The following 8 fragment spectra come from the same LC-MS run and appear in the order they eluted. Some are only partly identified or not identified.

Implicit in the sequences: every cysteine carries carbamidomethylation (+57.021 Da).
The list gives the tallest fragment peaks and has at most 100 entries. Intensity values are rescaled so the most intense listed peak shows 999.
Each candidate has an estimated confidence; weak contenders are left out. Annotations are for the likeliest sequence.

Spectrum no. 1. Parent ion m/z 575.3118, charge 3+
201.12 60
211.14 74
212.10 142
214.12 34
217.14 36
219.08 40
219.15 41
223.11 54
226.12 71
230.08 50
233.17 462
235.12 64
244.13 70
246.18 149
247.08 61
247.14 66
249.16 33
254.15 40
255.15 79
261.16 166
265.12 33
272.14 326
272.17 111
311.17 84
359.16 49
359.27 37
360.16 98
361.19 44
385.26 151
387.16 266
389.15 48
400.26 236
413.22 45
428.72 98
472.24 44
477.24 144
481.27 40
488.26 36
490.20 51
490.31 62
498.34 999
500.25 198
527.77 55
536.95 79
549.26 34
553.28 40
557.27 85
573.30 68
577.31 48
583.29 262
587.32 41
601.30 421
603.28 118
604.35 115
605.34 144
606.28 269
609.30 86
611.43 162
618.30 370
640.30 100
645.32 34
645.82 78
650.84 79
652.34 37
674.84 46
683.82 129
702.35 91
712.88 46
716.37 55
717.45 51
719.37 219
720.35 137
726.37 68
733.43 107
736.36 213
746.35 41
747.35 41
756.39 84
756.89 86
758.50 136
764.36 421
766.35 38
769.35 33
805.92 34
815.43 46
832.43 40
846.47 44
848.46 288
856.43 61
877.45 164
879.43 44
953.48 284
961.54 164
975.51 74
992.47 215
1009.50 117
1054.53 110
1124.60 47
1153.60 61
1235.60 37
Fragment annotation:
* 549.26 = y5+
* 606.28 = y6+ +G
* 719.37 = y7+ +I
* 856.43 = y8+ +H
* 428.72 = y8++
* 953.48 = y9+ +P
* 477.24 = y9++
* 1054.53 = y10+ +T
* 527.77 = y10++
* 1153.60 = y11+ +V
* 577.31 = y11++
* 650.84 = y12++ +F
* 805.92 = y15++ +PNV
* 211.14 = b2+ +LP
* 223.11 = y4-NH3++
* 702.35 = y7-NH3+
Putative peptide: LPNVFVTPHIGSGTER (highly likely)
Modified residues: none; Protein match: Glyoxylate reductase/hydroxypyruvate reductase-like (LOC113515952, A0A6J1WUH6)
Apparently also in the isolation window: RDDLTYLDKDMLVK, 3+, precursor 575.63. Ions: y2+ 246.18, b2+ 272.14, y3+ 359.27, b3+ 387.16, y4+ 490.31, b4+ 500.25, b5+ 601.30, y6+ 733.43, b6+ 764.36, y7+ 848.46, b7+ 877.45, y8+ 961.54, b8+ 992.47, y9+ 1124.60

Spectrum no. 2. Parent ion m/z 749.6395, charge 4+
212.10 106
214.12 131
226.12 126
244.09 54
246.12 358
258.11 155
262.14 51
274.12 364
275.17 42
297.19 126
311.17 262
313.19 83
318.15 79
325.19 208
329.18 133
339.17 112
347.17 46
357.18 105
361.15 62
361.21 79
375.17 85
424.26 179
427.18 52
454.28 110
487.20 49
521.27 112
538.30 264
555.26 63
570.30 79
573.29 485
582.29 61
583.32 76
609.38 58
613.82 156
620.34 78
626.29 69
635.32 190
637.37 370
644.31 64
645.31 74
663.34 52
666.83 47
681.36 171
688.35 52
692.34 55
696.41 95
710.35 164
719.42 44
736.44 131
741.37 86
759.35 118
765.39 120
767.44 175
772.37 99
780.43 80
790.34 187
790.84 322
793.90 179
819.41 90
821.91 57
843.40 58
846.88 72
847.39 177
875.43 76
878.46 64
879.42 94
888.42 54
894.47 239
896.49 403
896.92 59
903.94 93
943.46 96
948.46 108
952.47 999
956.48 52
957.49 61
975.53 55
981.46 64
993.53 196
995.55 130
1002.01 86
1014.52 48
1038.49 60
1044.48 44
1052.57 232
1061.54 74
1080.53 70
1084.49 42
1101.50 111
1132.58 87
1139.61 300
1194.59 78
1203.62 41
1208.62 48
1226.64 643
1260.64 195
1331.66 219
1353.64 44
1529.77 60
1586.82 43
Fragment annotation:
* 262.14 = y2+ +DK
* 361.21 = y3+ +V
* 573.29 = y5+ +PD
* 710.35 = y6+ +H
* 948.46 = y8+ +TH
* 1061.54 = y9+ +I
* 1132.58 = y10+ +A
* 1203.62 = y11+ +A
* 1260.64 = y12+ +G
* 1529.77 = y15+ +PTA
* 765.39 = y15++
* 793.90 = y16++ +G
* 875.43 = y17++ +Y
* 903.94 = y18++ +G
* 952.47 = y19++ +P
* 635.32 = y19+++
* 1002.01 = y20++ +V
* 258.11 = b3+ +EAG
* 357.18 = b4+ +V
* 582.29 = b7+ +PAG
* 681.36 = b8+ +V
* 780.43 = b9+ +V
* 894.47 = b10+ +N
* 993.53 = b11+ +V
* 692.34 = y6-H2O+
* 943.46 = y19-H2O++
* 339.17 = b4-H2O+
* 663.34 = b8-H2O+
* 975.53 = b11-H2O+
* 329.18 = a4+
* 226.12 = internal PAG
* 313.19 = internal VVN
* 318.15 = internal PGY
* 325.19 = internal AGVP
* 375.17 = internal PGYG
* 424.26 = internal PAGVV
* 427.18 = internal PDVD
* 538.30 = internal PAGVVN
Putative peptide: EAGVPAGVVNVVPGYGPTAGAAITHHPDVDK (almost certain)
Modified residues: none; Protein match: Aldehyde dehydrogenase 1A1-like (LOC113512475, A0A6J1WEK4)
Apparently also in the isolation window: GHFENGETIHNDLDIVVGGDLNNNQNR, 4+, precursor 748.61. Ions: y5+ 645.31, y6+ 759.35, y9+ 1044.48, y10+ 1101.50

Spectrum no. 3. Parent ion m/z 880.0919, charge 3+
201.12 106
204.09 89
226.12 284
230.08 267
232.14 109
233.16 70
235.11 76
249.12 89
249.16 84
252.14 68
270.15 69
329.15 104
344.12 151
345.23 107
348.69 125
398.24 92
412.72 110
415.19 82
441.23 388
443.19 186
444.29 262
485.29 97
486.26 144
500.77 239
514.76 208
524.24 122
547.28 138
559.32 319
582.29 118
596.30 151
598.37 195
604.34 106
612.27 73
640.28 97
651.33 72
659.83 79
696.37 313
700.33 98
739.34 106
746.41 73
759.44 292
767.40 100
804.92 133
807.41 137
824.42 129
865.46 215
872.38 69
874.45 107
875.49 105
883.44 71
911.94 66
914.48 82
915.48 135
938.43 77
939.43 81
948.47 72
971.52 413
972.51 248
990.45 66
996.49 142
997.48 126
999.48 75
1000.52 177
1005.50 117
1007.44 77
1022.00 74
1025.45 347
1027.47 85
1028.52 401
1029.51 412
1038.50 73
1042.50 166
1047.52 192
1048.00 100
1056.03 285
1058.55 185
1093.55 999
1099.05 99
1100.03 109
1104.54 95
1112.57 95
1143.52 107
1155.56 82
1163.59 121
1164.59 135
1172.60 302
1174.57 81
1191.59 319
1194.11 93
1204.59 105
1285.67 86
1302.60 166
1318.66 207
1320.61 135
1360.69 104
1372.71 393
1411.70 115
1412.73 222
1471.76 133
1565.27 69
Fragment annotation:
* 865.46 = y7+
* 996.49 = y8+ +M
* 1093.55 = y9+ +P
* 547.28 = y9++
* 1318.66 = y11+ +PQ
* 659.83 = y11++
* 807.41 = y14++ +PPT
* 235.11 = b2+ +FS
* 938.43 = b8+
* 1025.45 = b9+ +S
* 1320.61 = b12+ +PPT
* 1204.59 = y10-NH3+
* 651.33 = y11-NH3++
* 1007.44 = b9-H2O+
* 1302.60 = b12-H2O+
* 700.33 = b13-H2O++
* 939.43 = b8+ isotope
Putative peptide: FSSQFFHGSPPTPQPMGQYITQR (highly likely)
Modified residues: none; Protein match: Possible lysine-specific histone demethylase 1-like (LOC113513793, A0ABM3MA76)

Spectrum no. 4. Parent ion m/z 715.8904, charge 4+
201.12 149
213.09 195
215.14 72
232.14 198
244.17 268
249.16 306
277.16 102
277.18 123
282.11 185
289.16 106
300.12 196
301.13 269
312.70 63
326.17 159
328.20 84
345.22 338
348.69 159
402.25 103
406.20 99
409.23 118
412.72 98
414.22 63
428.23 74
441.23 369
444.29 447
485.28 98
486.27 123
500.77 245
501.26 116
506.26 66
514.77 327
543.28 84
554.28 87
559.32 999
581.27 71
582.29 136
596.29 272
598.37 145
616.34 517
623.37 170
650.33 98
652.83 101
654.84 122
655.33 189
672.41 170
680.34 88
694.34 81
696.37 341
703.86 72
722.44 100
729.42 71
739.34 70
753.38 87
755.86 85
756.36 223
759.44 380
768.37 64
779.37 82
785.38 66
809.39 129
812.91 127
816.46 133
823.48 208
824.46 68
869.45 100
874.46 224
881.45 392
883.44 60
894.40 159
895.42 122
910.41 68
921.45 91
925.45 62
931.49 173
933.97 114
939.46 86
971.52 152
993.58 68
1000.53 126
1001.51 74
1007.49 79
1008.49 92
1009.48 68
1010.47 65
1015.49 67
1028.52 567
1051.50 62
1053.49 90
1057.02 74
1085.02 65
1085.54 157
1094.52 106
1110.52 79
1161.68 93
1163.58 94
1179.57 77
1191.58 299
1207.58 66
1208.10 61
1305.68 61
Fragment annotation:
* 409.23 = y3+ +PHR
* 623.37 = y5+ +TL
* 722.44 = y6+ +V
* 823.48 = y7+ +T
* 993.58 = y9+ +GI
* 1161.68 = y11+ +PA
* 816.46 = y22+++
* 301.13 = b2+ +YH
* 414.22 = b3+ +L
* 1010.47 = b8-H2O+
* 554.28 = b9-H2O++
* 703.86 = b12-H2O++
Putative peptide: YHLNIYSHPELGKFPAGITVTLPHR (highly likely)
Modified residues: none

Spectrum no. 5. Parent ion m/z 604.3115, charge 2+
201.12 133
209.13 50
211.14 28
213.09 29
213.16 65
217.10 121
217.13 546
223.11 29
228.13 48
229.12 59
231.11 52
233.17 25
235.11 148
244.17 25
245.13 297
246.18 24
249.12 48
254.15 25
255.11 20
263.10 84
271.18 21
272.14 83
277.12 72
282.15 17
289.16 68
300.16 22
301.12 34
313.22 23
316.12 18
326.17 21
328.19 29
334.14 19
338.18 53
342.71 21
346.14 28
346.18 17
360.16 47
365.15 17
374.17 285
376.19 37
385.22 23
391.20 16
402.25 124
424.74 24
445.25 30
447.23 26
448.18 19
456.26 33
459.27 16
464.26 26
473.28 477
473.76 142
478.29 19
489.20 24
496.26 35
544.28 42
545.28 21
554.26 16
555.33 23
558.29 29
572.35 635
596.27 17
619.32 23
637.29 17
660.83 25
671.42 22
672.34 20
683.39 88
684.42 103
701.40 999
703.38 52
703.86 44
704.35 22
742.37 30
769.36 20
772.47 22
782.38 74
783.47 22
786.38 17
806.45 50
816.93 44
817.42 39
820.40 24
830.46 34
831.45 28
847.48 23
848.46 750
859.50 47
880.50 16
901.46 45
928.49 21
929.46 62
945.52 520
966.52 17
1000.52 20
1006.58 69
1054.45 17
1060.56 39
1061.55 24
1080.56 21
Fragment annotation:
* 289.16 = y2+ +NR
* 402.25 = y3+ +I
* 473.28 = y4+ +A
* 572.35 = y5+ +V
* 701.40 = y6+ +E
* 848.46 = y7+ +F
* 424.74 = y7++
* 945.52 = y8+ +P
* 263.10 = b2+ +FD
* 360.16 = b3+ +P
* 272.14 = y2-NH3+
* 385.22 = y3-NH3+
* 456.26 = y4-NH3+
* 555.33 = y5-NH3+
* 683.39 = y6-H2O+
* 830.46 = y7-H2O+
* 831.45 = y7-NH3+
* 928.49 = y8-NH3+
* 464.26 = y8-H2O++
* 235.11 = a2+
* 201.12 = internal EV-CO
* 213.09 = internal DP
* 217.13 = internal PF-CO
* 228.13 = internal IN
* 229.12 = internal EV
* 245.13 = internal PF
* 249.12 = internal FE-CO
* 277.12 = internal FE
* 282.15 = internal EVA-H2O
* 300.16 = internal EVA
* 374.17 = internal PFE
* 376.19 = internal FEV
* 447.23 = internal FEVA
* 544.28 = internal PFEVA
Putative peptide: FDPFEVAINR (almost certain)
Modified residues: none; Protein match: Bleomycin hydrolase (LOC113515110, A0ABM3ML01)

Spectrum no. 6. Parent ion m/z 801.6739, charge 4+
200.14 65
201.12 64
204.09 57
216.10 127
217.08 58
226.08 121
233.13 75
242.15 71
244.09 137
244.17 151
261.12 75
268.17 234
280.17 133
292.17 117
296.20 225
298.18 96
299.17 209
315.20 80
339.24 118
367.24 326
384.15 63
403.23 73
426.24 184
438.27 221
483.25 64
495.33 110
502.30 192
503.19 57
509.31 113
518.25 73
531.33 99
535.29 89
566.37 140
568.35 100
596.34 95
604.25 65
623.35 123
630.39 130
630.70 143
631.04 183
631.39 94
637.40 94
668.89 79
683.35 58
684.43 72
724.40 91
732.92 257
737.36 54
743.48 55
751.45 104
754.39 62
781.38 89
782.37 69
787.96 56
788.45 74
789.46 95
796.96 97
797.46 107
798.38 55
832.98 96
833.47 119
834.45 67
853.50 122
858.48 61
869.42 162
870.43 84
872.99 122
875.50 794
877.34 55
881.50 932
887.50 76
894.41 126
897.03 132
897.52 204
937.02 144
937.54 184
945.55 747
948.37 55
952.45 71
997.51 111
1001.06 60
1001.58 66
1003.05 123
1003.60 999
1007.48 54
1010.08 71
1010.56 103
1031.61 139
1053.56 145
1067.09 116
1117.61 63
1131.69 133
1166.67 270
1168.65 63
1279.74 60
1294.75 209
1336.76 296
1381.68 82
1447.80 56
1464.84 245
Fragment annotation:
* 531.33 = y4+
* 630.39 = y5+ +V
* 743.48 = y6+ +I
* 1003.60 = y8+ +PY
* 502.30 = y8++
* 1131.69 = y9+ +K
* 1294.75 = y10+ +Y
* 1464.84 = y12+ +GL
* 732.92 = y12++
* 796.96 = y13++ +Q
* 853.50 = y14++ +L
* 897.03 = y15++ +S
* 945.55 = y16++ +P
* 630.70 = y16+++
* 1010.08 = y17++ +E
* 1067.09 = y18++ +N
* 1117.61 = y19++ +T
* 268.17 = b3+ +APV
* 367.24 = b4+ +V
* 438.27 = b5+ +A
* 509.31 = b6+ +A
* 623.35 = b7+ +N
* 754.39 = b8+ +M
* 869.42 = b9+ +D
* 787.96 = y13-H2O++
* 788.45 = y13-NH3++
* 937.02 = y16-NH3++
* 1001.06 = y17-H2O++
* 737.36 = b8-NH3+
* 952.45 = b10-H2O+
* 339.24 = a4+
* 242.15 = internal VAA
* 280.17 = internal PSL-H2O
* 296.20 = internal PVV
* 298.18 = internal PSL
* 299.17 = internal LQG
* 426.24 = internal PSLQ
* 483.25 = internal PSLQG
* 596.34 = internal PSLQGL
* 631.04 = y16+++ isotope
* 797.46 = y13++ isotope
Putative peptide: APVVAANMDTTNEPSLQGLYKPYIVVERK (almost certain)
Modified residues: none

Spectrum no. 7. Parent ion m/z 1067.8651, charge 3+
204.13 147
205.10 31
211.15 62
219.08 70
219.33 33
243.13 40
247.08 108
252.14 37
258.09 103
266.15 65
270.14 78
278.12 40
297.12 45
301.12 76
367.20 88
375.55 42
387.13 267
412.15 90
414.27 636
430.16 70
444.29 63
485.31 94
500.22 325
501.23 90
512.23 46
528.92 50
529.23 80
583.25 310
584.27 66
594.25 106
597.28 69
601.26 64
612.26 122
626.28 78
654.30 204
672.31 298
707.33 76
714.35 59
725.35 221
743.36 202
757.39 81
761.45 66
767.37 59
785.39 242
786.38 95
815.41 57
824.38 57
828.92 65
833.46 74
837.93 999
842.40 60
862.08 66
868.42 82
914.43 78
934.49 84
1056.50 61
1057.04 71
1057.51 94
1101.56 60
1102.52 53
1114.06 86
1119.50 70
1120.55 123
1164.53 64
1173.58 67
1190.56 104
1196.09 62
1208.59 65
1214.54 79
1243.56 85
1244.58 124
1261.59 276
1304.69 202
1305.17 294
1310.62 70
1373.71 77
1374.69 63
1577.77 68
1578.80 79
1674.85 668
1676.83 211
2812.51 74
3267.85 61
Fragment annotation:
* 204.13 = y2+ +GK
* 414.27 = y4+ +PI
* 485.31 = y5+ +A
* 833.46 = y8+ +YNA
* 934.49 = y9+ +T
* 1577.77 = y15+
* 1674.85 = y16+ +P
* 837.93 = y16++
* 430.16 = b4+
* 529.23 = b5+ +V
* 743.36 = b7+ +TI
* 1190.56 = y11-NH3+
* 828.92 = y16-H2O++
* 297.12 = b3-H2O+
* 412.15 = b4-H2O+
* 612.26 = b6-H2O+
* 725.35 = b7-H2O+
* 501.23 = a5+
* 252.14 = internal PAT-H2O
* 266.15 = internal PPA
* 270.14 = internal PAT
* 301.12 = internal GQD
* 367.20 = internal PPAT
* 387.13 = internal PCE
* 500.22 = internal IPCE
* 601.26 = internal PCEIT
* 672.31 = internal PCEITA
Putative peptide: EGQDVTIPCEITAIPPATTSWTYNAAPIGK (highly likely)
Modified residues: only the fixed ones

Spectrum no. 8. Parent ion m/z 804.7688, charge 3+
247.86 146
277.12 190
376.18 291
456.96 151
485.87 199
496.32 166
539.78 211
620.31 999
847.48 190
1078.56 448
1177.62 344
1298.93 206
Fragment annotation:
* 376.18 = y3+ +NDK
* 620.31 = y5+ +PF
* 1078.56 = b11+
* 1177.62 = b12+ +V
* 277.12 = internal FE
Putative peptide: APIPEGNITQGVIFELLPFNDK (about even)

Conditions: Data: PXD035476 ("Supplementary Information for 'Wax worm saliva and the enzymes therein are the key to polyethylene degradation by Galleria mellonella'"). The sample derives from Galleria mellonella. The study asks whether wax worm (Galleria mellonella larva) saliva and its enzymes oxidize and depolymerize polyethylene. Saliva proteins were profiled by shotgun proteomics, and fractions from size exclusion and ion exchange chromatography were analysed to narrow down candidate oxidases. The sample: material: saliva; time: larva; medium: beeswax. Proteolysis was carried out with trypsin. Spectra were acquired on Q Exactive HF.